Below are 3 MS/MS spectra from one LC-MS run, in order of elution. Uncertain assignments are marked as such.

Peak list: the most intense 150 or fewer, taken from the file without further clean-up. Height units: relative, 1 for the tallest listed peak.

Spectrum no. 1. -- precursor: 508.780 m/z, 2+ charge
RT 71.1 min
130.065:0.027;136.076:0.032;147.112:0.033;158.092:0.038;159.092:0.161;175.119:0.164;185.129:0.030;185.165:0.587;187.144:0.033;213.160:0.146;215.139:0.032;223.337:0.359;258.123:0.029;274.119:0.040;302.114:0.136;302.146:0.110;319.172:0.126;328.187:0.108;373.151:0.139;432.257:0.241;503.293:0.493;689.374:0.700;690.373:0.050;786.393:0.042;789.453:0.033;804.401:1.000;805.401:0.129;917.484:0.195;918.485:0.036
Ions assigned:
175.119 y1
319.172 y3
432.257 y4
503.293 y5
689.374 y6
804.401 y7
917.484 y8
213.160 b2
328.187 b3
158.092 y1-NH3
302.146 y3-NH3
786.393 y7-H2O
185.165 a2
185.129 int AL
258.123 int WA
274.119 int DW-CO
302.114 int DW
373.151 int DWA
159.092 imm. W
690.373 y6 13C
805.401 y7 13C
918.485 y8 13C
Matches:
1) VLDWALSGR 99%
Chemical formula: C46H73N13O13; Monoisotopic mass: 1015.5451 Da; Explained intensity: 90%; Protein match: 2-hydroxyacyl-CoA lyase (KK1_010833, A0A151TX24); Residues: 143-151; Protein's organism: Cajanus cajan; Stretches of unproven order: S7-G8

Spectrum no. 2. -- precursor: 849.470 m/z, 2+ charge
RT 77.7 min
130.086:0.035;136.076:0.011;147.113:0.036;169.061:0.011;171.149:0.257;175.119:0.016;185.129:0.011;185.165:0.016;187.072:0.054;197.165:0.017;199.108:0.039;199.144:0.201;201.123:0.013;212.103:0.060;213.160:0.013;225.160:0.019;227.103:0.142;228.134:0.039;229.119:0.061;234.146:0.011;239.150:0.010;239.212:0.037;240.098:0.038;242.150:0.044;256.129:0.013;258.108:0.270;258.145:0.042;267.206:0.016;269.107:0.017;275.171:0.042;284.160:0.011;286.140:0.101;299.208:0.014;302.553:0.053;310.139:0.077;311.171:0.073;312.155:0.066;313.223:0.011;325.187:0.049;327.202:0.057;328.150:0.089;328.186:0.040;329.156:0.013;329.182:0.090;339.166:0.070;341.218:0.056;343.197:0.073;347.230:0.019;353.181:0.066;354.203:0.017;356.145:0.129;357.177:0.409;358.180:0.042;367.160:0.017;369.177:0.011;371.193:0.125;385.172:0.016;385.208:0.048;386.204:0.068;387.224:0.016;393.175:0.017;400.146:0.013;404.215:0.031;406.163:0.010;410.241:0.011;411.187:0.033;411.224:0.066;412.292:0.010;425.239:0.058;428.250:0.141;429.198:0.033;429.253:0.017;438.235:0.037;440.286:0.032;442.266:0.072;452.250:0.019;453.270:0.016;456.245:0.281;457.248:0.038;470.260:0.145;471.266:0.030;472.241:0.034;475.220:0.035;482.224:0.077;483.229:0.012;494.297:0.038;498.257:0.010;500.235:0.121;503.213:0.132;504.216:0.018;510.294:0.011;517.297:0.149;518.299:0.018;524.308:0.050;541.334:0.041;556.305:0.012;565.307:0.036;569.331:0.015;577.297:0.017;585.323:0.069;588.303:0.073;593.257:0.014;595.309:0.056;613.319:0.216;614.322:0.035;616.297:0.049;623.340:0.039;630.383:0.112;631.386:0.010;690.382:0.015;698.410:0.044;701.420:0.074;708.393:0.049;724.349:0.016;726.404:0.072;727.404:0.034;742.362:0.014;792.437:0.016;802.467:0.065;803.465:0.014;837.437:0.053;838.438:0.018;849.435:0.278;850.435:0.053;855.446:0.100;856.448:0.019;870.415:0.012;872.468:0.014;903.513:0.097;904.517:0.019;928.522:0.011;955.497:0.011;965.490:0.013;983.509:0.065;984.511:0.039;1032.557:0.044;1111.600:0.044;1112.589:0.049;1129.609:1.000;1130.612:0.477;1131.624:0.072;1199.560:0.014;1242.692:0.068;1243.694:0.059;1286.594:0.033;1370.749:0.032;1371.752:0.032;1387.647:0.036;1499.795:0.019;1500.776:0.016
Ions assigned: none
Matches: unidentified

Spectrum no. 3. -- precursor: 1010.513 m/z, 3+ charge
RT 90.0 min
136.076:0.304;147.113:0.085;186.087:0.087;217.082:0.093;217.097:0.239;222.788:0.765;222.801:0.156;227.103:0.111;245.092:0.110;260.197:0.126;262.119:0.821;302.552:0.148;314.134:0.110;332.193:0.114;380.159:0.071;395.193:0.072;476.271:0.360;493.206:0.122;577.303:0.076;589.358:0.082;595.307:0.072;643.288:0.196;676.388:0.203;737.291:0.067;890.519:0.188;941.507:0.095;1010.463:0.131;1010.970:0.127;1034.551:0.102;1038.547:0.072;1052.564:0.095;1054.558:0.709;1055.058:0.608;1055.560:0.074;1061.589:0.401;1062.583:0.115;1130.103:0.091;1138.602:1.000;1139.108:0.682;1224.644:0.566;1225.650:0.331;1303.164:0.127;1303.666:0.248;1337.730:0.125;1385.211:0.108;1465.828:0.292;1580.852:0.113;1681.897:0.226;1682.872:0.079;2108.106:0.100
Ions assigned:
147.113 y1
476.271 y4
589.358 y5
676.388 y6
890.519 y8
1061.589 y10
1224.644 y11
1337.730 y12
1465.828 y13
1580.852 y14
1681.897 y15
941.507 y17++
2108.106 y19
1054.558 y19++
1138.602 y21++
1303.164 y25++
262.119 b2
245.092 b2-NH3
737.291 b7-NH3
186.087 int GQ
217.082 int ES
227.103 int PE
314.134 int PES
395.193 int PAPE
595.307 int PAPESI
643.288 int PESITD
136.076 imm. Y
1055.058 y19++ 13C
1055.560 y19++ 13C2
1062.583 y10 13C
1139.108 y21++ 13C
1225.650 y11 13C
1303.666 y25++ 13C
Matches:
1) FNYGSGQPAPESITDKIYGNTLSISE[Methyl]VK 40%
2) FNYGSGQPAPESITDKIYGNTLSISEVK[Methyl] 20%
3) something unlisted 40%
The doubt is over which residue is modified.

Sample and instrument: The sample analysed here came from Cajanus cajan. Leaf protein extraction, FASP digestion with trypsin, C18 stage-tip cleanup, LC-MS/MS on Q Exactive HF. Recorded for this sample: material: leaf. The digesting enzyme was trypsin. The instrument in this experiment was Q Exactive HF.